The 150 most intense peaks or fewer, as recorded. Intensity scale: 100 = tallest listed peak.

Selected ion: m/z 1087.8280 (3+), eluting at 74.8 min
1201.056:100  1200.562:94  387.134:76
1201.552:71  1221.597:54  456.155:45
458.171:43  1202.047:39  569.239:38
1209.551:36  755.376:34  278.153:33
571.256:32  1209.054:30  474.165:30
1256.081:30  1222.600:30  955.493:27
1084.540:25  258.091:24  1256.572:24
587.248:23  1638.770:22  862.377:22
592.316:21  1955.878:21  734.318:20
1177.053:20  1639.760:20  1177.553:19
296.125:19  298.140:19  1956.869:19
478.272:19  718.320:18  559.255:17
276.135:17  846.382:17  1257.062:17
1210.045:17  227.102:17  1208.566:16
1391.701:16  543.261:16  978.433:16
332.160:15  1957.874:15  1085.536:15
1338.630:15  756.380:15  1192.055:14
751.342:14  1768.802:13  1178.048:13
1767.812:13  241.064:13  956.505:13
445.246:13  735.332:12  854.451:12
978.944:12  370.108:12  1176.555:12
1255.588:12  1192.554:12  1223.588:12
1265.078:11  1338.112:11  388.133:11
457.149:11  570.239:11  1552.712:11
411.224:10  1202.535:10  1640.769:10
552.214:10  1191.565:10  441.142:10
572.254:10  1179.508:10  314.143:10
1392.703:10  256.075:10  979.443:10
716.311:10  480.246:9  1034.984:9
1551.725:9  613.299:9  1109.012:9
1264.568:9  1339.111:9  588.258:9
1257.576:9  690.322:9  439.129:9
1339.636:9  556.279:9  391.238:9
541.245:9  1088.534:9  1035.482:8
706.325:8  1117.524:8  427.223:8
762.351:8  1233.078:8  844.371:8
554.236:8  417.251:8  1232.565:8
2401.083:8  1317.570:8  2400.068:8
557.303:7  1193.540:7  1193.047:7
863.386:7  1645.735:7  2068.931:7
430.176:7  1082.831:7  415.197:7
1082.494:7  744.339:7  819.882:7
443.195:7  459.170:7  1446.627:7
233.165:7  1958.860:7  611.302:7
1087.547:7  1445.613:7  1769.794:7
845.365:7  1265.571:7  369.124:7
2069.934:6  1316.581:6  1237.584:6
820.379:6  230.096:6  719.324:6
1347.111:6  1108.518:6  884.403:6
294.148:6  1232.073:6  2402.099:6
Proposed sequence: C[+57.0215]PESLFQPSFLGMESC[+57.0215]GIHETVYNSIMK (0.99)
Mods: carbamidomethylation on C1 and carbamidomethylation on C16
Formula: C142H217N35O45S4
Precursor error: -0.9 ppm
Share of listed intensity explained: 60%
Bond coverage: 22 of 27
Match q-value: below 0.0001
Annotation:
227.102  internal PE
230.096  a2
258.091  b2
276.135  internal FQ
278.153  y2
332.160  internal PSF
369.124  b3-18
387.134  b3
391.238  y3
427.223  internal PESL
445.246  internal PSFL
456.155  b4-18
474.165  b4
478.272  y4
559.255  a5
569.239  b5-18
570.239  b5-18 isotope
587.248  b5
592.316  y5
611.302  y10^2
706.325  a6
716.311  b6-18
734.318  b6
755.376  y6
756.380  y6 isotope
819.882  y14^2
820.379  y14^2 isotope
844.371  b7-18
854.451  y7
862.377  b7
863.386  b7 isotope
884.403  y15^2
955.493  y8
956.505  y8 isotope
978.433  y17^2
1034.984  y18^2
1035.482  y18^2 isotope
1084.540  y9
1085.536  y9 isotope
1108.518  y19^2
1109.012  y19^2 isotope
1191.565  y21-18^2
1200.562  y21^2
1201.056  y21^2 isotope
1201.552  y21^2 2nd isotope
1202.047  y21^2 3rd isotope
1221.597  y10
1222.600  y10 isotope
1255.588  y22-18^2
1256.081  y22-17^2
1256.572  y22-17^2 isotope
1338.112  y23^2
1391.701  y12
1392.703  y12 isotope
1551.725  y13
1638.770  y14
1639.760  y14 isotope
1640.769  y14 2nd isotope
1767.812  y15
1768.802  y15 isotope
1769.794  y15 2nd isotope
1955.878  y17
1956.869  y17 isotope
1957.874  y17 2nd isotope
2068.931  y18
2069.934  y18 isotope
2400.068  y21
2401.083  y21 isotope
2402.099  y21 2nd isotope

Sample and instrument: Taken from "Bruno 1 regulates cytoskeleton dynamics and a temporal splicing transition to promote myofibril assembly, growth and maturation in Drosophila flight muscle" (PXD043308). Origin (species): Drosophila melanogaster. Conditions of this sample: material: flight muscle. Proteolysis: trypsin. Instrument: Q Exactive HF, HCD.